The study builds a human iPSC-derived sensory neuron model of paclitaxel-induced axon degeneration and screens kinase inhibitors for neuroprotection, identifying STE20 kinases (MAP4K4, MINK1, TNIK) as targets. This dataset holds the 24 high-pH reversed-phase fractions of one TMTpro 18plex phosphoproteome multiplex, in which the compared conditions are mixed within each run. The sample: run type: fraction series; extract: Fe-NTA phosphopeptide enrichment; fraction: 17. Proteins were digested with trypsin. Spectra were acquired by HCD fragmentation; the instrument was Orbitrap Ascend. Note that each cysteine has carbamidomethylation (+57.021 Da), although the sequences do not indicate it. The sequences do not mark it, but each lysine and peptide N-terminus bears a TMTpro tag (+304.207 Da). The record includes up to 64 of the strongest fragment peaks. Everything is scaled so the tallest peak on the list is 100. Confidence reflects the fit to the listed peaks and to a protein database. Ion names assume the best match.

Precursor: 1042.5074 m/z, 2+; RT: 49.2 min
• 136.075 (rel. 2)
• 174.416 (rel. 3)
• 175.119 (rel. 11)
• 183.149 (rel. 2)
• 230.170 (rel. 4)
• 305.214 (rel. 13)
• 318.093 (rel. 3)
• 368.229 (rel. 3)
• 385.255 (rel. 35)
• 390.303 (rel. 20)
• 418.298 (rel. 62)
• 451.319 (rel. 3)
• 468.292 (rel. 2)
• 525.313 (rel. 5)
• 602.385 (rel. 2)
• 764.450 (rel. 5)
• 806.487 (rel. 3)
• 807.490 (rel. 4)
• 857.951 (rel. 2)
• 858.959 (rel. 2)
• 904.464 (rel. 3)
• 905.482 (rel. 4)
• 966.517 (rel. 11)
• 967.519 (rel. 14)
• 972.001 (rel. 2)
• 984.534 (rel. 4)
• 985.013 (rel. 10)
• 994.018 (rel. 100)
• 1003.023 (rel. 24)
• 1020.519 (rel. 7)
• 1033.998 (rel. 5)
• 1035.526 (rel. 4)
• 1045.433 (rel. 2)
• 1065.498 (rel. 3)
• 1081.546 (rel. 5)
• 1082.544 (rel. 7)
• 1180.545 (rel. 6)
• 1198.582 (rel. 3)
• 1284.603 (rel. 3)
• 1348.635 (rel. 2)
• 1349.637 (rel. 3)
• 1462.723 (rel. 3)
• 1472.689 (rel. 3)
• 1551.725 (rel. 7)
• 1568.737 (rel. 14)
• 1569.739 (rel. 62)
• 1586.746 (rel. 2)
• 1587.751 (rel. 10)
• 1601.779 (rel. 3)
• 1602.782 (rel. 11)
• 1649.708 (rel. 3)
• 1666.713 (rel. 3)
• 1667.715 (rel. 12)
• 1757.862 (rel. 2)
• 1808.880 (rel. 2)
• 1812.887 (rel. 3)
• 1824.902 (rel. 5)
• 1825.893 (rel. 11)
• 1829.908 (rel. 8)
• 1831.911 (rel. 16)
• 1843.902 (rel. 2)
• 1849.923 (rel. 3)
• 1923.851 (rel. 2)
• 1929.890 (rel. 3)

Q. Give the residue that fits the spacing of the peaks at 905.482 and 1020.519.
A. Spacing 115.037 -> aspartate (D), residue mass 115.027.

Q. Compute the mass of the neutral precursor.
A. 2083.000 Da = 2 × (m/z − 1.00728).

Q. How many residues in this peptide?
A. Residue count: 16.

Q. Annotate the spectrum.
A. y1 +R = 175.119 | y3 +PL = 385.255 | y8 = 904.464 | y15 = 1666.713 | b1 +L = 418.298 | b3 +PS = 602.385 | b6 +TSD = 905.482 | b7 +D = 1020.519 | b8 +C = 1180.545 | b10 +PA = 1348.635 | y3-NH3 = 368.229 | y4-H3PO4 = 468.292 | y5-H3PO4 = 525.313 | y8-H3PO4 = 806.487 | y9-H3PO4 = 966.517 | y10-H3PO4 = 1081.546 | y15-H3PO4 = 1568.737 | b13-H3PO4 = 1601.779 | a1 = 390.303 | precursor-NH3++ = 1033.998 | SDD internal = 318.093 | intact tag = 305.214 | y10-H3PO4 isotope = 1082.544 | b10 isotope = 1349.637

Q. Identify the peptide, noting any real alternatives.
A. LPSTSDDCPAIGT(+79.97)PLR (99%)

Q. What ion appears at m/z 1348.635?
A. m/z 1348.635, ion b10, the first 10 residues (LPSTSDDCPA), charge 1+.

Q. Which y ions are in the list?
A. y1, y3, y8 and y15.

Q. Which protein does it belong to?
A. Mediator of RNA polymerase II transcription subunit 1 (MED1, Q15648), residues 793 to 808.